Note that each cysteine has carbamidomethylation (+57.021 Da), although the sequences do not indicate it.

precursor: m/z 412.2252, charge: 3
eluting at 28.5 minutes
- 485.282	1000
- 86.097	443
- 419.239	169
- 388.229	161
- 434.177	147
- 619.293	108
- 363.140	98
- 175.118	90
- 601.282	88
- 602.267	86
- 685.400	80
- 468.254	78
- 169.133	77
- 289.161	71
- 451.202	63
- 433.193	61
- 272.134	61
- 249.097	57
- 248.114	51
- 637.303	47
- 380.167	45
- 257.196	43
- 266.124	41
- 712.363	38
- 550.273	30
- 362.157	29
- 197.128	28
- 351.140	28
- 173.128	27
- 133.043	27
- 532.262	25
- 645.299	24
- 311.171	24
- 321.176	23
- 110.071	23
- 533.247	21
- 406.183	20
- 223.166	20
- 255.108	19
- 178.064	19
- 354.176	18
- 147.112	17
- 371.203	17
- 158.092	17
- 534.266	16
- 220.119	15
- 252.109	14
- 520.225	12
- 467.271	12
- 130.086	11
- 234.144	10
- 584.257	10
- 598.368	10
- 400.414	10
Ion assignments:
* 86.097 = imm L/I
* 110.071 = imm H
* 158.092 = y1-NH3
* 169.133 = int PV-CO
* 175.118 = y1
* 197.128 = int PV
* 248.114 = b2-H2O
* 249.097 = b2-NH3
* 252.109 = int HN
* 266.124 = b2
* 272.134 = y2-NH3
* 289.161 = y2
* 311.171 = int PVN
* 362.157 = b3-H2O
* 363.140 = b3-NH3
* 371.203 = y3-NH3
* 380.167 = b3
* 388.229 = y3
* 433.193 = b4-H2O
* 434.177 = b4-NH3
* 451.202 = b4
* 467.271 = y4-H2O
* 468.254 = y4-NH3
* 485.282 = y4
* 532.262 = b5-H2O
* 533.247 = b5-NH3
* 550.273 = b5
* 598.368 = y5
* 619.293 = b6-H2O
* 637.303 = b6
* 685.400 = y6
Possible peptides:
  QHNAVSIPVNR 0.99
Formula: C52H87N19O16; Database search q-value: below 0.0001; Precursor neutral mass: 1233.654 Da; Stretches of unproven order: Q1-H2

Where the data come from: The biological source of the sample is Schistosoma mansoni. Experimental condition: material: esophageal fragment of adult worm; time: adult, 45 days after mouse infection. The protease used was trypsin. Data were collected on Q Exactive HF.